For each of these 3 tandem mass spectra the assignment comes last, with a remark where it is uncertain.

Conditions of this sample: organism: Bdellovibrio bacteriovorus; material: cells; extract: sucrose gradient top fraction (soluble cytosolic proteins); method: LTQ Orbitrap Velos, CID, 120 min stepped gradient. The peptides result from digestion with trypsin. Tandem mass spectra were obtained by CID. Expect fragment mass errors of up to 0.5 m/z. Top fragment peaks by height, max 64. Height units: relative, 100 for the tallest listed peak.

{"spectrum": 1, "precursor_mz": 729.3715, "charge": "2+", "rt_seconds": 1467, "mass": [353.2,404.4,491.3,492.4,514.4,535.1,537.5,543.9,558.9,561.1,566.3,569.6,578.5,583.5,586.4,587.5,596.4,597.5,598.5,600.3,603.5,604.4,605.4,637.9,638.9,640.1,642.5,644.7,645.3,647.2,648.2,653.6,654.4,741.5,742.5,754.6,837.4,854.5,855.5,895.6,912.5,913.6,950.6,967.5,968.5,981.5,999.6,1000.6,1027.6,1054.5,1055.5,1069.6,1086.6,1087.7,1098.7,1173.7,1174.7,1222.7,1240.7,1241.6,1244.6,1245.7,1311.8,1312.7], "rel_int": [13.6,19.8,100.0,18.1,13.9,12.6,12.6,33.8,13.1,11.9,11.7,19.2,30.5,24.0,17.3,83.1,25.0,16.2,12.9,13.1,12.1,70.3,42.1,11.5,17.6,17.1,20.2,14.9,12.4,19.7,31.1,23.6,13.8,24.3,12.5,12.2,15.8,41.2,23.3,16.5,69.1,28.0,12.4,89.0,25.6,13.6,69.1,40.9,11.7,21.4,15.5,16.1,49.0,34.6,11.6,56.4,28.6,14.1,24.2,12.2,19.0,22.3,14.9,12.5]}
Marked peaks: 404.4 [y(3) +K(+58.01)AK] | 491.3 [y(4) +S] | 604.4 [y(5) +I] | 741.5 [y(6) +H] | 855.5 [y(7) +N] | 912.5 [y(8) +G] | 999.6 [y(9) +S] | 1086.6 [y(10) +S] | 543.9 [y(10)(2+)] | 1173.7 [y(11) +S] | 587.5 [y(11)(2+)] | 1244.6 [y(12) +A] | 603.5 [b(7)] | 854.5 [b(9) +NH] | 967.5 [b(10) +I] | 1054.5 [b(11) +S] | 1240.7 [b(12) +K(+58.01)] | 1311.8 [b(13) +A] | 1069.6 [y(10)-17] | 837.4 [b(9)-17] | 1222.7 [b(12)-18] | 586.4 [y(5)-18 or b(7)-17] | 492.4 [y(4)+i] | 742.5 [y(6)+i] | 913.6 [y(8)+i] | 968.5 [b(10)+i] | 1000.6 [y(9)+i] | 1055.5 [b(11)+i] | 1087.7 [y(10)+i] | 1174.7 [y(11)+i] | 1241.6 [b(12)+i] | 1312.7 [b(13)+i]
Top candidate: VNASSSGNHISK(+58.01)AK
Match probability: 75%

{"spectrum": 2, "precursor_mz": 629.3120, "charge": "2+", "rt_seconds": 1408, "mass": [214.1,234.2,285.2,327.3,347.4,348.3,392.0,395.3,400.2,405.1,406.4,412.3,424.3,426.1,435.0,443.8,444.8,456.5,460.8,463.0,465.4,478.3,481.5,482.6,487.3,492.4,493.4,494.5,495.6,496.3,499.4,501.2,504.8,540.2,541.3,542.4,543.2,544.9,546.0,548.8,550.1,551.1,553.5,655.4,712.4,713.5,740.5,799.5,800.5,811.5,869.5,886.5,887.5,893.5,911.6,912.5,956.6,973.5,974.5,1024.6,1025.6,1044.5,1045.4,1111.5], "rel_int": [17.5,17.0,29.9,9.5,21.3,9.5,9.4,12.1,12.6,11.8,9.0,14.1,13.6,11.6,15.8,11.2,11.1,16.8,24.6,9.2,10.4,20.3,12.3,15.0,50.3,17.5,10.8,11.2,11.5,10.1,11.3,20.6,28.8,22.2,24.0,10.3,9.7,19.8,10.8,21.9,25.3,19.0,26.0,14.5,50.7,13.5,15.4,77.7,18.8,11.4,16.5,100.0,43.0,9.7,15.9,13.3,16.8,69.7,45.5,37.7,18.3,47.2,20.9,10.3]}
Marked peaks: 234.2 [y(2) +SK] | 347.4 [y(3) +I] | 541.3 [y(4) +H(+57.02)] | 655.4 [y(5) +N] | 712.4 [y(6) +G] | 799.5 [y(7) +S] | 886.5 [y(8) +S] | 443.8 [y(8)(2+)] | 973.5 [y(9) +S] | 487.3 [y(9)(2+)] | 1044.5 [y(10) +A] | 214.1 [b(2) +VN] | 285.2 [b(3) +A] | 911.6 [b(9)] | 1024.6 [b(10) +I] | 1111.5 [b(11) +S] | 869.5 [y(8)-17] | 893.5 [b(9)-18] | 542.4 [y(4)+i] | 713.5 [y(6)+i] | 800.5 [y(7)+i] | 887.5 [y(8)+i] | 974.5 [y(9)+i] | 1025.6 [b(10)+i] | 1045.4 [y(10)+i]
Top candidate: VNASSSGNH(+57.02)ISK
Match probability: 90%
Source protein: Uncharacterized protein (Bd0161, Q6MRC7); Residues whose order the peaks leave open: V1-N2

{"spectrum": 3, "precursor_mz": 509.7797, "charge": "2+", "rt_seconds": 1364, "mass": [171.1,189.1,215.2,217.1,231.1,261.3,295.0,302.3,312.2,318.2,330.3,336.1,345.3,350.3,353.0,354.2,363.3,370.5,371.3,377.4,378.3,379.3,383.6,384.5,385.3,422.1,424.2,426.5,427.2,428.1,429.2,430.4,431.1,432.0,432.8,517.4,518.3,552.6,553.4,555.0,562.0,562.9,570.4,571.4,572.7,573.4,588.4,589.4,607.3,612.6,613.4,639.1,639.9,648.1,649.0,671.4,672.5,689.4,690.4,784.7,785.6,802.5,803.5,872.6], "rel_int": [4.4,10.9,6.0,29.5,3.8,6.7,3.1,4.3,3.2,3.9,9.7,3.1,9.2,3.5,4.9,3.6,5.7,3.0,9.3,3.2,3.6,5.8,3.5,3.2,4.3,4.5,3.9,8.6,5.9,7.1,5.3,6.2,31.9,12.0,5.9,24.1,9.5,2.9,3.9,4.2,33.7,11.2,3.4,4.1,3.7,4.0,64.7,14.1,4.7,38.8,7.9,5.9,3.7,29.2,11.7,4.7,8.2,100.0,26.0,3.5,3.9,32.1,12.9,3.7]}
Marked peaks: 261.3 [y(2) +NK] | 517.4 [y(4) +AK(+57.02)] | 588.4 [y(5) +A] | 689.4 [y(6) +T] | 345.3 [y(6)(2+)] | 802.5 [y(7) +I] | 217.1 [b(2) +SE] | 330.3 [b(3) +I] | 431.1 [b(4) +T] | 573.4 [b(6) +AA] | 872.6 [b(8) +K(+57.02)N] | 570.4 [y(5)-18] | 571.4 [y(5)-17] | 671.4 [y(6)-18] | 672.5 [y(6)-17] | 312.2 [b(3)-18] | 189.1 [a(2)] | 302.3 [a(3)] | 432.0 [b(4)+i] | 518.3 [y(4)+i] | 589.4 [y(5)+i] | 690.4 [y(6)+i] | 803.5 [y(7)+i]
Top candidate: SEITAAK(+57.02)NK
Match probability: 85%
Source protein: Uncharacterized protein (Bd0161, Q6MRC7); Residues whose order the peaks leave open: S1-E2